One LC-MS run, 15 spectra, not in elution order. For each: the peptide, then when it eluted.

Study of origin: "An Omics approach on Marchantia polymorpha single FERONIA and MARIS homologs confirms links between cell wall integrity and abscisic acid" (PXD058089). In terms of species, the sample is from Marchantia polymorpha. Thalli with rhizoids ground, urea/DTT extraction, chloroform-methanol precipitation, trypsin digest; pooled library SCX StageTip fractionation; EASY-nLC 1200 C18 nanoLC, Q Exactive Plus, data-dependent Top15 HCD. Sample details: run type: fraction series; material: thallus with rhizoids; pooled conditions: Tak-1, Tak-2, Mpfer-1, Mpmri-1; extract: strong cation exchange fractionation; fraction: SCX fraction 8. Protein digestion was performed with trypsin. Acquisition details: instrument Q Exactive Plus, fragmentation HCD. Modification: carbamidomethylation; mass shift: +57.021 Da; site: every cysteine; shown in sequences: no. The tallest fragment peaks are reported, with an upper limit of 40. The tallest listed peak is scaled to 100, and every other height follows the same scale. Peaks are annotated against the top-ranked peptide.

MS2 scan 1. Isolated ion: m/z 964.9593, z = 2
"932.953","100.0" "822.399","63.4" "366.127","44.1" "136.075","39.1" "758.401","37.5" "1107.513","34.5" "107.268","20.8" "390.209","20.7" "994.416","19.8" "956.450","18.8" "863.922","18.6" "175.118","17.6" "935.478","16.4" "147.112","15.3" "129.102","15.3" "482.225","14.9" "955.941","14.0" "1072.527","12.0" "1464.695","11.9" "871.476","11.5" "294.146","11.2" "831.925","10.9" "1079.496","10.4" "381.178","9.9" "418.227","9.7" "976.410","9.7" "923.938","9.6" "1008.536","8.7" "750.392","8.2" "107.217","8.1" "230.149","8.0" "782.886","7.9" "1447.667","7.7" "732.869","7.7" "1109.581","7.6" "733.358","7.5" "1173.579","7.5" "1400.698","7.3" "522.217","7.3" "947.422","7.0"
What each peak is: {"y1 +K": 147.112, "y2 +M(ox)": 294.146, "y3 +S": 381.178, "y4 +T": 482.225, "y8": 822.399, "y9 +L": 935.478, "y10 +H": 1072.527, "y11 +T": 1173.579, "y14 +GSF": 1464.695, "y14++": 732.869, "y16++ +YV": 863.922, "b3 +SDY": 366.127, "b5 +VG": 522.217, "b9": 994.416, "b10 +L": 1107.513, "b14": 1447.667, "y1-H2O": 129.102, "y2-CH4SO": 230.149, "y4-CH4SO": 418.227, "y8-CH4SO": 758.401, "y10-CH4SO": 1008.536, "y11-CH4SO": 1109.581, "y16-CH4SO++": 831.925, "b9-H2O": 976.410, "parent-CH4SO++": 932.953, "parent-H2O++": 955.941, "parent-NH3++": 956.450, "immonium Y": 136.075}
What it could be:
  SDYVGSFTHLPSGVTSM(ox)K [0.99]
tR = 73.6 min

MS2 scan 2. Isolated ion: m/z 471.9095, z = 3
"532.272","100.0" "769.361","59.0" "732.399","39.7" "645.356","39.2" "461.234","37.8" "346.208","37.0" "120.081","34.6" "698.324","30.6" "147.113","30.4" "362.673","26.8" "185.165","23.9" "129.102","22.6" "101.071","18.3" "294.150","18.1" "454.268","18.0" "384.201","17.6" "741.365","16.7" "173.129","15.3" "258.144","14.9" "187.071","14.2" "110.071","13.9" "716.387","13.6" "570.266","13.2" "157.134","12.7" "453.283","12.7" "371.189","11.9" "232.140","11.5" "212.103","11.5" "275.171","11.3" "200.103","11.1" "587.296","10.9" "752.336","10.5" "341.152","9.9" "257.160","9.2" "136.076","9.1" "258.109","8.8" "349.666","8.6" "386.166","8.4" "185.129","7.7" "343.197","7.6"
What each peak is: {"y1 +K": 147.113, "y2 +Q": 275.171, "y3 +A": 346.208, "y4 +D": 461.234, "y5 +A": 532.272, "y6 +L": 645.356, "y7 +A": 716.387, "b3 +FVH": 384.201, "b5 +GE": 570.266, "b6 +Q": 698.324, "b6++": 349.666, "b7 +A": 769.361, "y1-H2O": 129.102, "y2-H2O": 257.160, "y2-NH3": 258.144, "b6-NH3++": 341.152, "b7-NH3": 752.336, "a7": 741.365, "int. AL-CO": 157.134, "int. AL": 185.129, "int. GE": 187.071, "int. QA": 200.103, "int. EQ": 258.109, "int. ALAD": 371.189, "int. GEQA": 386.166, "immonium Q": 101.071, "immonium H": 110.071, "immonium F": 120.081}
What it could be:
  FVHGEQALADAQK [0.99]
tR = 36.5 min

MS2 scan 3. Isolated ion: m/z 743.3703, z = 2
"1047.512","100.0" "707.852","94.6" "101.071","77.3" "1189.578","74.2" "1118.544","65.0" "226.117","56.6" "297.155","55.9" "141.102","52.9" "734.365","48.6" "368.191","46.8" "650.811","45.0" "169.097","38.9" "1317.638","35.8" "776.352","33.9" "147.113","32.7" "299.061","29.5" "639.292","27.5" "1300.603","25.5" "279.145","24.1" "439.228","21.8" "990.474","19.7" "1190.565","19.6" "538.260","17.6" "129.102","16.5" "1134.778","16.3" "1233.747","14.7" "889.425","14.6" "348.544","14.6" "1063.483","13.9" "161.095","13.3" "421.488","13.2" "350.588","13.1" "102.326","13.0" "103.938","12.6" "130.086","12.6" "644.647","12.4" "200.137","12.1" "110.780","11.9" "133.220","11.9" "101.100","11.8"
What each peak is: {"y1 +K": 147.113, "y4 +DFE": 538.260, "y5 +T": 639.292, "y6 +H": 776.352, "y7 +I": 889.425, "y8 +T": 990.474, "y9 +G": 1047.512, "y10 +A": 1118.544, "y11 +A": 1189.578, "y12 +Q": 1317.638, "y13++ +P": 707.852, "b2 +AP": 169.097, "b3 +Q": 297.155, "b4 +A": 368.191, "b5 +A": 439.228, "y1-H2O": 129.102, "y1-NH3": 130.086, "y12-NH3": 1300.603, "y12-NH3++": 650.811, "b3-H2O": 279.145, "a2": 141.102, "parent-H2O++": 734.365, "int. PQ": 226.117, "immonium Q": 101.071}
What it could be:
  APQAAGTIHTDFEK [0.99]
tR = 42.3 min

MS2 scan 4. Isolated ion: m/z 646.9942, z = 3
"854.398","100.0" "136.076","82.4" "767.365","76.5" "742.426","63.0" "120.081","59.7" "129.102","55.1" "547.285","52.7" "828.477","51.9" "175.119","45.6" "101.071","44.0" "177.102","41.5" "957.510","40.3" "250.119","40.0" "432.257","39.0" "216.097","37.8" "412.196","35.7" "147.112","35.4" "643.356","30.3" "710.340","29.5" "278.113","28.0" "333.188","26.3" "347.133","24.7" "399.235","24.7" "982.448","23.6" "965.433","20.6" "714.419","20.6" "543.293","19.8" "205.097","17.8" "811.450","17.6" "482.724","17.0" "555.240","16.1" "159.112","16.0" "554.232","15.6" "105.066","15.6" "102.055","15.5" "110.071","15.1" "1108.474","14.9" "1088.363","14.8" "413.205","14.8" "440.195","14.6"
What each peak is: {"y1 +R": 175.119, "y3 +SA": 333.188, "y4 +V": 432.257, "y5 +D": 547.285, "y6 +Y": 710.340, "y7 +G": 767.365, "y8 +S": 854.398, "y9 +Q": 982.448, "b3 +LER": 399.235, "b5 +PF": 643.356, "b6 +V": 742.426, "b8 +SQ": 957.510, "b9++ +Q": 543.293, "y9-NH3": 965.433, "y9-H2O++": 482.724, "b7-H2O": 811.450, "int. SQ": 216.097, "immonium Q": 101.071, "immonium E": 102.055, "immonium F": 120.081, "immonium Y": 136.076}
What it could be:
  LERPFVSQQSGYDVSAR [0.99]
tR = 56.6 min

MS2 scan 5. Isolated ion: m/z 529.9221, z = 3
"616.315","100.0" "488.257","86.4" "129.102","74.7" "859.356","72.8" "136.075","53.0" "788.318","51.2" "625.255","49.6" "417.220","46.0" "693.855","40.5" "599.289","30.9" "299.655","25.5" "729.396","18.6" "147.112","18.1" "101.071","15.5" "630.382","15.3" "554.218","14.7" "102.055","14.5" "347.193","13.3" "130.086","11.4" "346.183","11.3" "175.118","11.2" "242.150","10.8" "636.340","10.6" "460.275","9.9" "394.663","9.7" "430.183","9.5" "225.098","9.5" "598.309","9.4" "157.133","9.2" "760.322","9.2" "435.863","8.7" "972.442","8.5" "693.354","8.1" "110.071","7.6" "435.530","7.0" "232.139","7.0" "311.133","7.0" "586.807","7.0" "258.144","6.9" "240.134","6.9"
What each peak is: {"y1 +R": 175.118, "y2 +G": 232.139, "y3 +N": 346.183, "y4 +A": 417.220, "y5 +A": 488.257, "y6 +Q": 616.315, "y7 +I": 729.396, "b2 +SH": 225.098, "b5 +EEA": 554.218, "b6 +A": 625.255, "b7 +Y": 788.318, "b7++": 394.663, "b8 +A": 859.356, "b8++": 430.183, "b9 +I": 972.442, "y6-NH3": 599.289, "a7": 760.322, "int. IQ": 242.150, "immonium Q": 101.071, "immonium E": 102.055, "immonium H": 110.071, "immonium Y": 136.075}
What it could be:
  SHEEAAYAIQAANGR [0.99]
tR = 40.8 min

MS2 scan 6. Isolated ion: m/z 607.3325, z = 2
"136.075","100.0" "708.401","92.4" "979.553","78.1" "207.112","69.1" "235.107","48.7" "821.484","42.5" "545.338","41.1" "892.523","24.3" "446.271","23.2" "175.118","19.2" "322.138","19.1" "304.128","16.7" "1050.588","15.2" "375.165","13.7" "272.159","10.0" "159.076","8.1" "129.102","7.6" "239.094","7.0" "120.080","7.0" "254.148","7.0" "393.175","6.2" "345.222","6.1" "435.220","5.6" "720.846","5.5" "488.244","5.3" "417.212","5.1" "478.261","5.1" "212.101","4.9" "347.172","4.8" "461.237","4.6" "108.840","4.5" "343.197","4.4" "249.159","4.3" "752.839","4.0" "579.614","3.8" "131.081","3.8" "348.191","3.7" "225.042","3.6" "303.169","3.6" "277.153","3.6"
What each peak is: {"y1 +R": 175.118, "y3 +AV": 345.222, "y4 +T": 446.271, "y5 +V": 545.338, "y6 +Y": 708.401, "y7 +L": 821.484, "y8 +A": 892.523, "y9 +S": 979.553, "y10 +A": 1050.588, "b2 +YA": 235.107, "b3 +S": 322.138, "b4 +A": 393.175, "b3-H2O": 304.128, "b4-H2O": 375.165, "b5-H2O": 488.244, "a2": 207.112, "int. AS-CO": 131.081, "int. AS": 159.076, "int. LY-CO": 249.159, "int. SAL-H2O": 254.148, "int. SAL": 272.159, "int. LY": 277.153, "int. ASAL": 343.197, "int. ALY": 348.191, "int. SALY": 435.220, "immonium Y": 136.075}
What it could be:
  YASALYVTAVR [0.99]
tR = 65.1 min

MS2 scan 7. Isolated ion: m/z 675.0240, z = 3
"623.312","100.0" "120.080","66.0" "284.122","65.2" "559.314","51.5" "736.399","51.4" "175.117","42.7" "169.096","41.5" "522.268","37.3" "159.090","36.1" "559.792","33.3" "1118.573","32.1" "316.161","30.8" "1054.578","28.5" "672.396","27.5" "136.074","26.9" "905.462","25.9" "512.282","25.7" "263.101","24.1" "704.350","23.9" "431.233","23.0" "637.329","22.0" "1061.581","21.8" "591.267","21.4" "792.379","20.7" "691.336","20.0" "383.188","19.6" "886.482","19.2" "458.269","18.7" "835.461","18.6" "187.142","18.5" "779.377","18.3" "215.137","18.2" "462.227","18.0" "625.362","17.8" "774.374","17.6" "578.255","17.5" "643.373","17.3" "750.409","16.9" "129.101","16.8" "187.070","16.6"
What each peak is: {"y1 +R": 175.117, "y4 +TVM(ox)": 522.268, "y5 +T": 623.312, "y6 +L": 736.399, "y7 +V": 835.461, "y10 +PAD": 1118.573, "y10++": 559.792, "b2 +FD": 263.101, "b5 +PAF": 578.255, "b6 +L": 691.336, "b7 +T": 792.379, "b8 +L": 905.462, "y4-CH4SO": 458.269, "y5-CH4SO": 559.314, "y6-CH4SO": 672.396, "y10-CH4SO": 1054.578, "b7-H2O": 774.374, "int. PA": 169.096, "int. AD": 187.070, "int. LT-CO": 187.142, "int. LT": 215.137, "int. DPA": 284.122, "int. PAF": 316.161, "int. PADV": 383.188, "int. PAFLTL": 643.373, "immonium F": 120.080}
What it could be:
  FDPAFLTLPADVLTTVM(ox)R [0.99]
tR = 98.9 min

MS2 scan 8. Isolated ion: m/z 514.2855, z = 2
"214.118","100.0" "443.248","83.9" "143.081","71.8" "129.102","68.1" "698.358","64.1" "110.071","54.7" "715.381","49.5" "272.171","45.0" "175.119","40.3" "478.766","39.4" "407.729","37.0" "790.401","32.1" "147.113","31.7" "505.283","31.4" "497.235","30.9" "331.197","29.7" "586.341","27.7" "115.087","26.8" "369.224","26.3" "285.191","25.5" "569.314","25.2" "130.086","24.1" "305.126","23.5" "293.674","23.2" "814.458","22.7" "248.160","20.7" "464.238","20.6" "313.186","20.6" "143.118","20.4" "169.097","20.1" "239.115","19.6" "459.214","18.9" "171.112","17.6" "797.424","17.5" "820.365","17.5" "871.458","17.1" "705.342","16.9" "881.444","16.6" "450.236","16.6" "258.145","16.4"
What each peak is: {"y1 +R": 175.119, "y2 +P": 272.171, "y5 +ASR": 586.341, "y5++": 293.674, "y6 +E": 715.381, "y7 +V": 814.458, "y7++": 407.729, "y8++ +A": 443.248, "y9++ +A": 478.766, "b2 +AA": 143.081, "b3 +A": 214.118, "b4 +V": 313.186, "y5-NH3": 569.314, "y6-NH3": 698.358, "y7-NH3": 797.424, "a2": 115.087, "a4": 285.191, "parent-H2O++": 505.283, "int. AV-CO": 143.118, "int. AV": 171.112}
What it could be:
  AAAVEASRPR [0.99]
tR = 11.6 min

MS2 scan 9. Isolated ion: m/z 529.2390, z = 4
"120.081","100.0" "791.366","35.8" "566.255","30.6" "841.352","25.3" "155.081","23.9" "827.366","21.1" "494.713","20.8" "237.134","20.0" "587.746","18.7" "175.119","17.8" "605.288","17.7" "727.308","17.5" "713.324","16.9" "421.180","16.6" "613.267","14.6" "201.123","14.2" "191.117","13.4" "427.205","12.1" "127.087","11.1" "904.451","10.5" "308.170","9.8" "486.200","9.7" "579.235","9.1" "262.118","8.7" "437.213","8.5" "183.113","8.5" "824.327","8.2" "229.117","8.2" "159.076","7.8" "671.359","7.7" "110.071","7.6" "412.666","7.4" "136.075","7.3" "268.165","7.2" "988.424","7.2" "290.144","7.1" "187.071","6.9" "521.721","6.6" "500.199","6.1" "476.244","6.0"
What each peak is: {"y1 +R": 175.119, "y2 +D": 290.144, "y3 +H": 427.205, "y5 +GE": 613.267, "y6 +N": 727.308, "y7 +N": 841.352, "y7++": 421.180, "y8 +F": 988.424, "y8++": 494.713, "y10++ +DA": 587.746, "b2 +VH": 237.134, "b3 +A": 308.170, "b4 +E": 437.213, "b5 +E": 566.255, "b6 +F": 713.324, "b7 +N": 827.366, "y7-NH3": 824.327, "y7-NH3++": 412.666, "y8-NH3++": 486.200, "y9-NH3++": 521.721, "y10-NH3++": 579.235, "int. DA-CO": 159.076, "int. DA": 187.071, "int. LD-CO": 201.123, "int. LD": 229.117, "int. FN": 262.118, "immonium H": 110.071, "immonium F": 120.081}
What it could be:
  VHAEEFNLDAFNNGEHDR [0.99]
tR = 66.4 min

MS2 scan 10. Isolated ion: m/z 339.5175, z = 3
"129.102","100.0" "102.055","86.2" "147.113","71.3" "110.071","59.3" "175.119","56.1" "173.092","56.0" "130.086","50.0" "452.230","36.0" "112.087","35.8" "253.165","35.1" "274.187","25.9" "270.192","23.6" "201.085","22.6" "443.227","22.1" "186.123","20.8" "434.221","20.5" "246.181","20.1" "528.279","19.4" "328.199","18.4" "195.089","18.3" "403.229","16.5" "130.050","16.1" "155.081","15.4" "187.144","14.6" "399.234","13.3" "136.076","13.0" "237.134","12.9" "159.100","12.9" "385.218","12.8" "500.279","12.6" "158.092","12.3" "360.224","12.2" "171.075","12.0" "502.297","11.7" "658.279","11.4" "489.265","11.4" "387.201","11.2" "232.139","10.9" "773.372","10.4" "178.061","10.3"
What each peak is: {"y1 +K": 147.113, "y2 +V": 246.181, "y3 +N": 360.224, "y4 +E": 489.265, "y7++ +REE": 452.230, "b2 +LR": 270.192, "b3 +E": 399.234, "b4 +E": 528.279, "y1-H2O": 129.102, "y1-NH3": 130.086, "y7-H2O++": 443.227, "b2-NH3": 253.165, "a4": 500.279, "immonium E": 102.055, "immonium R-NH3": 112.087}
What it could be:
  LREEENVK [0.99]
tR = 9.9 min

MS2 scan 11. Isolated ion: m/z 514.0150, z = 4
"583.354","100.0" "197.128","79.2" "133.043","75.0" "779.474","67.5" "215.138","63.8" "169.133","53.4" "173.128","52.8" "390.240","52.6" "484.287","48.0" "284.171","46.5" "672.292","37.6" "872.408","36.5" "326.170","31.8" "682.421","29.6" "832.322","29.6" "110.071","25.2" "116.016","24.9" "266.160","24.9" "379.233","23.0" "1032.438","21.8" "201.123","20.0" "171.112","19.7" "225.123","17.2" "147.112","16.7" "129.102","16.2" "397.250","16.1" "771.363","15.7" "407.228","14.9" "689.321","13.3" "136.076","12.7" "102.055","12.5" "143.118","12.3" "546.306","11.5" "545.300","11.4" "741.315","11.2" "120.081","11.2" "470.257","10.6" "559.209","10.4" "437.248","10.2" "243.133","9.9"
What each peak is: {"y1 +K": 147.112, "y2 +H": 284.171, "y3 +I": 397.250, "y4 +S": 484.287, "y5 +V": 583.354, "y6 +V": 682.421, "y7 +P": 779.474, "y7++": 390.240, "y8++ +C": 470.257, "b2 +EL": 243.133, "y1-H2O": 129.102, "y2-H2O": 266.160, "b2-H2O": 225.123, "b3-H2O": 326.170, "a1": 102.055, "a2": 215.138, "int. PV-CO": 169.133, "int. TV-CO": 173.128, "int. PV": 197.128, "int. TV": 201.123, "int. VSIH": 437.248, "immonium H": 110.071, "immonium C(cam)": 133.043}
What it could be:
  ELTVLRDDGDCPVVSIHK [0.99]
tR = 68.4 min

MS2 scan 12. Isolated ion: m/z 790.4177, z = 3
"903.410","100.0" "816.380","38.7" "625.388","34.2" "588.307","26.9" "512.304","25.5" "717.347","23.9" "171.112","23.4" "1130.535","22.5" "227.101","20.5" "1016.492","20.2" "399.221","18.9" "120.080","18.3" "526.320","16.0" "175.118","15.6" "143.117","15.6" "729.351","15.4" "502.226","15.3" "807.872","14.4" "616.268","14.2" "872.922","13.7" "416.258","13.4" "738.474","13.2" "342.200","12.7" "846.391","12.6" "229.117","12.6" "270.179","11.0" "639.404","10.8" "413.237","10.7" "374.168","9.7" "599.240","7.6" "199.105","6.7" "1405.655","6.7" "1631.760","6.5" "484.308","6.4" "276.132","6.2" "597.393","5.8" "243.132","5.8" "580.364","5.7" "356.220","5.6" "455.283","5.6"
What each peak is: {"y1 +R": 175.118, "y3 +QI": 416.258, "y5 +GD": 588.307, "y6 +E": 717.347, "y7 +E": 846.391, "y8 +G": 903.410, "y9 +L": 1016.492, "y10 +N": 1130.535, "y12 +FQ": 1405.655, "y14 +PE": 1631.760, "y14++": 816.380, "y15++ +L": 872.922, "b2 +AV": 171.112, "b3 +V": 270.179, "b4 +E": 399.221, "b5 +L": 512.304, "b6 +L": 625.388, "b7 +L": 738.474, "y14-NH3++": 807.872, "a2": 143.117, "a5": 484.308, "a6": 597.393, "int. PE-CO": 199.105, "int. PE": 227.101, "int. VE": 229.117, "int. EL": 243.132, "int. FQ": 276.132, "int. VEL": 342.200, "int. PEF": 374.168, "int. VELL": 455.283, "int. PEFQ": 502.226, "int. PEFQN": 616.268, "int. PEFQNL": 729.351, "immonium F": 120.080}
What it could be:
  AVVELLLPEFQNLGEEGDQIR [0.99]
tR = 96.4 min

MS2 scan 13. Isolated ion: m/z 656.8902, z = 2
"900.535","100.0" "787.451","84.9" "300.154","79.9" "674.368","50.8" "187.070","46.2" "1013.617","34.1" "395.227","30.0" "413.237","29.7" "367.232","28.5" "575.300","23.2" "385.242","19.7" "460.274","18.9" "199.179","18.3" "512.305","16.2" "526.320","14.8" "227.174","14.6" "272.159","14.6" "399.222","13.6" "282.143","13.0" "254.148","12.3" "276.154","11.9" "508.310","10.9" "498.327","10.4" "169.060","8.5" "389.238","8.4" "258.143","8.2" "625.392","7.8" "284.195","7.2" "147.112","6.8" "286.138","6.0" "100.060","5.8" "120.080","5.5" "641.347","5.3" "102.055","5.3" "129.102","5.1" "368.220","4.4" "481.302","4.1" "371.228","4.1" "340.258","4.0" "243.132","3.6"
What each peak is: {"y1 +K": 147.112, "y2 +E": 276.154, "y3 +I": 389.238, "y4 +A": 460.274, "y5 +D": 575.300, "y6 +V": 674.368, "y7 +L": 787.451, "y8 +L": 900.535, "y9 +I": 1013.617, "b2 +EG": 187.070, "b3 +L": 300.154, "b4 +I": 413.237, "b5 +L": 526.320, "y1-H2O": 129.102, "y2-H2O": 258.143, "y3-H2O": 371.228, "b2-H2O": 169.060, "b3-H2O": 282.143, "b4-H2O": 395.227, "b5-H2O": 508.310, "a1": 102.055, "a3": 272.159, "a4": 385.242, "a5": 498.327, "int. LI-CO": 199.179, "int. LI": 227.174, "int. IE": 243.132, "int. GLI": 284.195, "int. VDA": 286.138, "int. LIL": 340.258, "int. LVDA": 399.222}
What it could be:
  EGLILLVDAIEK [0.99]
tR = 93.2 min

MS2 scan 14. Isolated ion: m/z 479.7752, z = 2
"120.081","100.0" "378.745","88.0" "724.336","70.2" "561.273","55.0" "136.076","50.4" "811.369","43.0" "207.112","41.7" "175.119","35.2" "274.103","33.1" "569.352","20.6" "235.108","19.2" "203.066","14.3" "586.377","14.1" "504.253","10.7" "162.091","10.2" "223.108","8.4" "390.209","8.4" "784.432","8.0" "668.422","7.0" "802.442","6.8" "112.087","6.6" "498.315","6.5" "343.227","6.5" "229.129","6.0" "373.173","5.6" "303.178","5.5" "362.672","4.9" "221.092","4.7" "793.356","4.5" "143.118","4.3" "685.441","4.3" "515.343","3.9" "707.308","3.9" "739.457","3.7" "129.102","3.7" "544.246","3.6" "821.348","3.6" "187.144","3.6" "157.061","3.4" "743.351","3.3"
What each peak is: {"y1 +R": 175.119, "y4 +ALR": 515.343, "y5 +A": 586.377, "y6 +V": 685.441, "y6++": 343.227, "y7++ +A": 378.745, "b2 +SD": 203.066, "b3 +A": 274.103, "b4 +V": 373.173, "b8": 784.432, "y4-NH3": 498.315, "y5-NH3": 569.352, "y6-NH3": 668.422, "y7-NH3": 739.457, "immonium R-NH3": 112.087}
What it could be:
  SDAVAALRR [0.99]
Probably co-isolated: FSYGNSGAR [z=2] - b2 235.108, y3 303.178, y4 390.209, y5 504.253, y6 561.273, y7 724.336, y8 811.369
tR = 25.9 min

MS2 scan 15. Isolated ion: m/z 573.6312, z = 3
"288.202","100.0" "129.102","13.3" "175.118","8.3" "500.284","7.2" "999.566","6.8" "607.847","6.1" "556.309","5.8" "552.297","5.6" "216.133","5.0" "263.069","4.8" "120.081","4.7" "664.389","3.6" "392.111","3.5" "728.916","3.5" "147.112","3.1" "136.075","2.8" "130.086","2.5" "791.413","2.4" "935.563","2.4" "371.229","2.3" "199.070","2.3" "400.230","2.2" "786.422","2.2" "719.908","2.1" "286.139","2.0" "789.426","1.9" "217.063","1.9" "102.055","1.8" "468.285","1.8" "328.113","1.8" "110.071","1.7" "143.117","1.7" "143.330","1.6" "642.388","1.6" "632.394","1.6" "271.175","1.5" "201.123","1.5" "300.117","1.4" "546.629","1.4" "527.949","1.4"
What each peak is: {"y1 +K": 147.112, "y5": 642.388, "y6 +M(ox)": 789.426, "y8 +PL": 999.566, "y8++": 500.284, "y10++ +SK": 607.847, "y11++ +I": 664.389, "y12++ +E": 728.916, "y13++ +D": 786.422, "b2 +M(ox)D": 263.069, "b3 +E": 392.111, "y1-H2O": 129.102, "y1-NH3": 130.086, "y8-CH4SO": 935.563, "y8-CH4SO++": 468.285, "y11-CH4SO++": 632.394, "y12-H2O++": 719.908, "b2-CH4SO": 199.070, "b3-CH4SO": 328.113, "parent-CH4SO+++": 552.297, "immonium E": 102.055}
What it could be:
  M(ox)DEISKPLM(ox)IRPEK [0.99]
tR = 44.7 min